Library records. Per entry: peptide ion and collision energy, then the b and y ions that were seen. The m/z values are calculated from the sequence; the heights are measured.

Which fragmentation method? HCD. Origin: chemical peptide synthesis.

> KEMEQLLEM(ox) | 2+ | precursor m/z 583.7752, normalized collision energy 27
(166.05, 100) [y1]
(258.14, 3) [b2]
(295.10, 51) [y2]
(323.65, 3) [b5(2+)]
(380.19, 3) [b6(2+)]
(408.18, 23) [y3]
(436.73, 2) [b7(2+)]
(518.23, 9) [b4]
(521.26, 10) [y4]
(646.29, 20) [b5]
(649.32, 4) [y5]
(759.37, 56) [b6]
(778.37, 2) [y6]
(872.45, 74) [b7]
(1001.50, 60) [b8]

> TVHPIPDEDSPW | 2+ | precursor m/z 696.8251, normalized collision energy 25
(201.12, 18) [b2]
(205.10, 38) [y1]
(302.15, 100) [y2]
(338.18, 9) [b3]
(389.18, 6) [y3]
(546.25, 7) [b10(2+)]
(548.32, 14) [b5]
(594.78, 11) [b11(2+)]
(760.40, 4) [b7]
(889.44, 5) [b8]
(1004.47, 11) [b9]
(1091.50, 51) [b10]
(1188.55, 7) [b11]

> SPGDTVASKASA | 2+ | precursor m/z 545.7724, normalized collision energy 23
(177.09, 50) [y2]
(185.09, 19) [b2]
(242.11, 12) [b3]
(248.12, 11) [y3]
(357.14, 36) [b4]
(376.22, 10) [y4]
(453.73, 5) [y10(2+)]
(463.25, 28) [y5]
(501.25, 100) [b11(2+)]
(502.26, 71) [y11(2+)]
(534.29, 64) [y6]
(557.26, 32) [b6]
(628.29, 17) [b7]
(633.36, 36) [y7]
(715.33, 10) [b8]
(734.40, 34) [y8]
(843.42, 13) [b9]
(849.43, 8) [y9]
(906.45, 34) [y10]

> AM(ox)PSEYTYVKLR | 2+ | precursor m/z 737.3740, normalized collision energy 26
(175.12, 1) [y1]
(219.08, 15) [b2]
(416.30, 2) [y3]
(515.37, 1) [y4]
(579.81, 2) [y9(2+)]
(628.34, 100) [y10(2+)]
(678.43, 2) [y5]
(701.86, 4) [y11(2+)]
(779.48, 6) [y6]
(942.54, 10) [y7]
(1071.58, 5) [y8]
(1158.62, 2) [y9]
(1255.67, 57) [y10]

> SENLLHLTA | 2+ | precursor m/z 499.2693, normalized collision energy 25
(191.10, 23) [y2]
(217.08, 99) [b2]
(304.19, 4) [y3]
(331.12, 31) [b3]
(347.68, 3) [b6(2+)]
(391.23, 5) [y7(2+)]
(404.22, 6) [b7(2+)]
(441.25, 35) [y4]
(444.21, 16) [b4]
(454.75, 27) [b8(2+)]
(455.75, 3) [y8(2+)]
(554.33, 41) [y5]
(557.29, 4) [b5]
(667.41, 21) [y6]
(694.35, 13) [b6]
(781.46, 100) [y7]
(807.44, 19) [b7]
(908.48, 7) [b8]
(910.50, 3) [y8]

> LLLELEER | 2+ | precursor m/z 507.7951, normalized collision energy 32
(175.12, 7) [y1]
(227.18, 40) [b2]
(304.16, 11) [y2]
(340.26, 3) [b3]
(394.71, 2) [y6(2+)]
(433.20, 7) [y3]
(469.30, 2) [b4]
(546.29, 30) [y4]
(675.33, 40) [y5]
(788.41, 100) [y6]
(901.50, 14) [y7]

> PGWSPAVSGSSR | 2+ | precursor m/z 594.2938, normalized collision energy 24
(155.08, 9) [b2]
(341.16, 24) [b3]
(380.70, 9) [y8(2+)]
(406.20, 3) [y4]
(424.22, 2) [y9(2+)]
(428.19, 47) [b4]
(493.24, 16) [y5]
(517.26, 5) [y10(2+)]
(525.25, 2) [b5]
(592.30, 8) [y6]
(596.28, 2) [b6]
(663.34, 6) [y7]
(695.35, 6) [b7]
(760.39, 100) [y8]
(847.43, 44) [y9]
(1033.51, 12) [y10]
(1090.53, 14) [y11]

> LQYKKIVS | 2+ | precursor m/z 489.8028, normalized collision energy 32
(106.05, 9) [y1]
(205.12, 33) [y2]
(242.15, 100) [b2]
(387.75, 10) [b6(2+)]
(405.21, 9) [b3]
(433.26, 26) [y7(2+)]
(437.28, 28) [b7(2+)]
(446.30, 34) [y4]
(574.39, 34) [y5]
(661.40, 28) [b5]
(737.46, 78) [y6]
(774.49, 49) [b6]
(865.51, 7) [y7]
(873.56, 5) [b7]

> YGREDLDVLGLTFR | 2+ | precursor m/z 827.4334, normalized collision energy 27
(175.12, 23) [y1]
(322.19, 4) [y2]
(377.19, 14) [b3]
(423.24, 8) [y3]
(506.24, 6) [b4]
(559.78, 6) [b10(2+)]
(593.34, 12) [y5]
(621.26, 60) [b5]
(706.42, 17) [y6]
(717.39, 8) [y12(2+)]
(734.35, 6) [b6]
(745.90, 4) [y13(2+)]
(805.49, 100) [y7]
(849.37, 98) [b7]
(920.52, 12) [y8]
(948.44, 5) [b8]
(1033.60, 49) [y9]
(1061.53, 10) [b9]
(1118.55, 8) [b10]
(1148.63, 9) [y10]
(1231.63, 12) [b11]
(1277.67, 15) [y11]
(1332.68, 5) [b12]
(1479.75, 13) [b13]

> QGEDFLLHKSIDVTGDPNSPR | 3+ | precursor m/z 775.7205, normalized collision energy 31
(175.12, 3) [y1]
(186.09, 3) [b2]
(272.17, 4) [y2]
(285.65, 4) [y5(2+)]
(315.13, 2) [b3]
(359.20, 2) [y3]
(473.25, 2) [y4]
(570.30, 100) [y5]
(685.33, 4) [y6]
(692.35, 1) [b12(2+)]
(693.35, 6) [y13(2+)]
(742.35, 18) [y7]
(761.88, 8) [y14(2+)]
(818.43, 3) [y15(2+)]
(843.40, 28) [y8]
(874.97, 2) [y16(2+)]
(942.46, 13) [y9]
(948.50, 2) [y17(2+)]
(1006.02, 2) [y18(2+)]
(1057.49, 15) [y10]
(1070.54, 2) [y19(2+)]
(1099.05, 2) [y20(2+)]
(1170.57, 5) [y11]
(1257.61, 13) [y12]
(1385.70, 4) [y13]
(1522.76, 1) [y14]